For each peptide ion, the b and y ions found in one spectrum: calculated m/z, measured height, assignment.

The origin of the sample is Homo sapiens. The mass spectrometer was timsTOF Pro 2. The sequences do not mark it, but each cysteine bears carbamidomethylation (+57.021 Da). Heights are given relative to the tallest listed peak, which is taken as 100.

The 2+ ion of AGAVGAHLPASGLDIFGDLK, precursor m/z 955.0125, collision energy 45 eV
375.224 26 y3+
432.245 86 y4+
564.289 36 b7+
579.314 40 y5+
677.373 100 b8+
692.398 58 y6+
807.425 43 y7+
845.463 58 b10+
977.530 79 y9+
1064.562 51 y10+
1217.627 44 b14+
1232.652 40 y12+
1330.711 39 b15+
1345.736 12 y13+
1534.801 50 b17+
1610.854 30 y16+
1649.828 14 b18+

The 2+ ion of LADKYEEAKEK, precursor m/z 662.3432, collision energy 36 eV
404.250 11 y3+
475.287 62 y4+
604.330 53 y5+
720.356 12 b6+
733.373 28 y6+
849.399 26 b7+
896.436 100 y7+
920.436 49 b8+
1024.531 25 y8+
1139.558 11 y9+
1177.573 45 b10+

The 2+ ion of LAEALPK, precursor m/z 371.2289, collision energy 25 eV
244.166 100 y2+
314.171 86 b3+
428.287 19 y4+
557.329 77 y5+
628.366 30 y6+

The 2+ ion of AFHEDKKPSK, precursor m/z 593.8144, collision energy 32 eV
331.198 65 y3+
356.172 100 b3+
459.293 12 y4+
485.214 26 b4+
702.414 12 y6+
728.336 31 b6+
831.457 25 y7+
856.431 30 b7+
968.516 30 y8+

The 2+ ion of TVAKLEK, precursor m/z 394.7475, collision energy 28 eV
201.123 20 b2+
276.155 38 y2+
389.239 53 y3+
513.340 13 b5+
517.334 24 y4+
588.372 100 y5+
642.382 6 b6+
687.440 29 y6+

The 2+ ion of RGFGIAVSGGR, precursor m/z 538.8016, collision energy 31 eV
289.162 38 y3+
361.198 31 b3+
475.262 47 y5+
531.304 76 b5+
546.299 78 y6+
602.341 66 b6+
659.383 65 y7+
701.409 32 b7+
716.405 100 y8+
788.441 32 b8+
845.463 34 b9+
863.473 32 y9+
902.484 16 b10+
920.495 59 y10+

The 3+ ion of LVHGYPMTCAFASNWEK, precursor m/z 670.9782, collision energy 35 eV
407.240 100 b4+
450.226 9 b8++
462.235 19 y3+
570.303 51 b5+
576.278 58 y4+
607.269 54 y10++
663.310 28 y5+
667.356 29 b6+
734.347 21 y6+
798.397 35 b7+
881.415 23 y7+
899.444 31 b8+
952.452 33 y8+
1112.483 20 y9+
1130.512 9 b10+

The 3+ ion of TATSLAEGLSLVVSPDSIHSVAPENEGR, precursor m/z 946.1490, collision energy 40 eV
361.172 74 b4+
361.183 27 y3+
474.256 35 b5+
475.226 34 y4+
545.293 29 b6+
548.263 68 y10++
604.805 30 y11++
648.321 79 y12++
701.321 91 y6+
731.357 32 b8+
754.360 68 y14++
772.358 53 y7+
797.876 32 y15++
844.441 26 b9+
847.411 94 y16++
871.427 55 y8+
896.945 94 y17++
931.473 39 b10+
953.487 42 y18++
958.459 32 y9+
997.003 57 y19++
1044.557 42 b11+
1053.545 17 y20++
1082.056 39 y21++
1095.518 34 y10+
1146.577 32 y22++
1182.095 100 y23++
1238.632 79 b25++
1238.638 75 y24++
1242.694 13 b13+
1282.154 16 y25++

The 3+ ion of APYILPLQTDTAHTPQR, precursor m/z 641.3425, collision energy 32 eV
332.160 31 b3+
400.230 35 y3+
445.245 34 b4+
501.278 36 y4+
513.752 10 y9++
558.329 61 b5+
577.781 26 y10++
634.323 49 y11++
638.337 16 y5+
655.381 7 b6+
682.849 100 y12++
709.374 26 y6+
739.392 55 y13++
810.422 8 y7+
810.425 45 b15++
925.449 14 y8+
1026.496 38 y9+
1154.555 7 y10+
1267.639 17 y11+
1364.692 46 y12+
1477.776 14 y13+

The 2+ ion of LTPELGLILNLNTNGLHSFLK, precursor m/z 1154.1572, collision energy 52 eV
441.234 28 b4+
494.297 24 y4+
554.318 11 b5+
611.340 26 b6+
631.356 16 y5+
724.424 38 b7+
744.440 11 y6+
837.508 55 b8+
915.505 26 y8+
950.592 22 b9+
1016.552 26 y9+
1064.635 11 b10+
1130.595 24 y10+
1243.679 100 y11+
1357.722 48 y12+
1470.806 11 y13+
1583.890 39 y14+
1696.974 66 y15+

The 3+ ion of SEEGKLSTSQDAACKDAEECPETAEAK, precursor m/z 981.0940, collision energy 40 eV
519.277 60 y5+
531.241 43 b5+
644.325 48 b6+
675.280 49 y12++
731.357 24 b7+
745.373 100 y7+
854.378 45 b16++
890.380 40 y16++
905.403 12 y8+
954.418 11 b18++
1047.495 12 b10+
1149.479 50 y21++
1163.489 24 y10+
1206.021 27 y22++
1234.526 11 y11+
1298.579 14 y24++
1304.596 49 b13+
1349.553 14 y12+
1398.085 41 b26++
1464.627 49 b14+